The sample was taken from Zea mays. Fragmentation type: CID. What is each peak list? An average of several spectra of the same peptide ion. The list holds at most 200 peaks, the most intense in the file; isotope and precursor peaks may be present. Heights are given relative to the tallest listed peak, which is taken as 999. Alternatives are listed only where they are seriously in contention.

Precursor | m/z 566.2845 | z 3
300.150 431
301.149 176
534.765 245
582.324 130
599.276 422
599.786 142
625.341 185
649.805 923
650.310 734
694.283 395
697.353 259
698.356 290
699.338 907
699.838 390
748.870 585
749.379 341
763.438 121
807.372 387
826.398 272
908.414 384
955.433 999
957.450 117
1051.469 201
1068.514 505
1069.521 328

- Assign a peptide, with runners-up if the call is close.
  1) AEVVTELEEDLHNAK (99%)

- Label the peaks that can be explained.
  300.15 is b3; 301.15 is b3 isotope; 534.77 is y9^2+; 582.32 is y5; 599.28 is y10^2+; 599.79 is y10^2+ isotope; 649.81 is y11^2+; 650.31 is y11^2+ isotope; 697.35 is y6; 699.34 is y12^2+; 699.84 is y12^2+ isotope; 748.87 is y13^2+; 749.38 is y13^2+ isotope; 826.40 is y7; 955.43 is y8; 1068.51 is y9; 1069.52 is y9 isotope